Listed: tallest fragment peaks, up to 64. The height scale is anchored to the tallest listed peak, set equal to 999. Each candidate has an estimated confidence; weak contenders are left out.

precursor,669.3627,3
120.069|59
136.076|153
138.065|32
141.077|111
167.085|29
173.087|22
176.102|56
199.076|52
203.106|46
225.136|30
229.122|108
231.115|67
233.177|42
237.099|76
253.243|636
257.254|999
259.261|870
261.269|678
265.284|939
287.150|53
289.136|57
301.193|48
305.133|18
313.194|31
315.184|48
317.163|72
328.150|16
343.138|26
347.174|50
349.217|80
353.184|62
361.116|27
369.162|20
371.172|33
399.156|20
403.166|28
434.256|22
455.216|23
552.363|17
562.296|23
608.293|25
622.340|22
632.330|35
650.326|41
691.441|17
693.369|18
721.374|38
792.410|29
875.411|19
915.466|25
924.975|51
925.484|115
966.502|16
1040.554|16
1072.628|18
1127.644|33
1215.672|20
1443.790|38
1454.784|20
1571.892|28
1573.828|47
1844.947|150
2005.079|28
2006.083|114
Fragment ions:
| m/z | ion |
|---|---|
| 1127.644 | y8 |
| 1443.790 | y12 |
| 434.256 | b1 |
| 650.326 | b3 |
| 721.374 | b4 |
| 792.410 | b5 |
| 691.441 | y3-NH3 |
| 632.330 | b3-H2O |
| 622.340 | a3 |
| 693.369 | a4 |
| 2006.083 | parent |
| 136.076 | imm(Y) |
Possible identities: {"(tmtpro)-EESAASGGAAYTK(tmtpro)R": "fairly high, 90%"}
PTMs: a TMTpro tag on the N-terminus and a TMTpro tag on K13
Monoisotopic mass: 2005.0726 Da
Matched intensity: 8%
Bond coverage: 6 of 13
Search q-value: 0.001
Protein: Thyroid hormone receptor-associated protein 3 (Thrap3, A0A8C2LF43)
Protein positions: 334-347
Residues whose order the peaks leave open: G7-R14

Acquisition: The sample is from Cricetulus griseus. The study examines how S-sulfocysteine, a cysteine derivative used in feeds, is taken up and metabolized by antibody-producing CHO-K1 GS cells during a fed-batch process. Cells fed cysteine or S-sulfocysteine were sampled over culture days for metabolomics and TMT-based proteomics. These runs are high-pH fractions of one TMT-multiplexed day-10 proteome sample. Conditions of this sample: run type: fraction series; strain: CHO-K1 GS; material: cells; extract: tryptic peptides, high pH reversed-phase fraction; fraction: fraction 2. The peptides come from proteins digested with trypsin. Spectrometer: timsTOF Pro.